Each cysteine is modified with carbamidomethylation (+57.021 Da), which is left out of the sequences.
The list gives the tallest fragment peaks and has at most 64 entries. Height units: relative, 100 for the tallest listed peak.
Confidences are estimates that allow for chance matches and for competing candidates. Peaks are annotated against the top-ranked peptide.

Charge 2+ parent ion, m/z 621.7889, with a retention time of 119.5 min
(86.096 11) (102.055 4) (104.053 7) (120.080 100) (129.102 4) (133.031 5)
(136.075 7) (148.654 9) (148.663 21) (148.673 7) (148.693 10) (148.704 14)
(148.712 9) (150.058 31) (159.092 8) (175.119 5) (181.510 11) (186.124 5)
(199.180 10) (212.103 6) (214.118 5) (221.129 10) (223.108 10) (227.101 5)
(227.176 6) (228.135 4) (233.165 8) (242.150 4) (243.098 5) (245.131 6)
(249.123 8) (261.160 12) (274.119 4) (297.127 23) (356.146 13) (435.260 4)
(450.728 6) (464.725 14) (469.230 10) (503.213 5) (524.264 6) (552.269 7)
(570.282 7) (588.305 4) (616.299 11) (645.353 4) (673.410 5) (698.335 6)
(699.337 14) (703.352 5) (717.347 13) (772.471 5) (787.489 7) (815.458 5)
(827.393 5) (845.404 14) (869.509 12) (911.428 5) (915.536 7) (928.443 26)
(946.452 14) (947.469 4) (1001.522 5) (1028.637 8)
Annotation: 86.096 imm. L/I, 102.055 imm. E, 104.053 imm. M, 120.080 imm. F, 150.058 y1, 221.129 internal TF-28, 227.101 internal PE, 245.131 b2, 249.123 internal TF, 297.127 y2, 356.146 internal PEE, 469.230 internal PEEL, 503.213 b4, 588.305 a5, 616.299 b5, 698.335 internal PEELTQ, 699.337 b6-18, 717.347 b6, 827.393 b7-18, 845.404 b7, 928.443 b8-18, 946.452 b8
Top hit: FPEELTQTFM
Match confidence: very high, 99%
Elemental formula: C57H83N11O18S | Matched intensity: 53% | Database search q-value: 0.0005 | From protein: Elongation factor 1-gamma (EEF1G, P26641) | Protein positions: 328-337 | Taxon: Homo sapiens | Measured neutral mass: 1241.563 Da | Stretches of unproven order: F1-P2

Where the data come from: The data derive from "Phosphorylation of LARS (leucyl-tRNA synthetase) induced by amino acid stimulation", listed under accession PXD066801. Organism(s): Homo sapiens. The study asks which post-translational modifications leucyl-tRNA synthetase (LARS) acquires when cells are stimulated with amino acids, linked to its lysosomal, mTORC1-activating role. FLAG-tagged LARS expressed in HEK293T cells was affinity-purified after 24 h amino acid starvation or after 1 h amino acid restimulation, and the LARS gel band was analysed for phosphorylation. Experimental condition: strain: HEK293T; material: cells; genotype: overexpression of FLAG-tagged LARS; extract: anti-FLAG affinity purification, in-gel digest of LARS band. The protein sample was treated with trypsin for digestion. Spectra from Orbitrap Eclipse.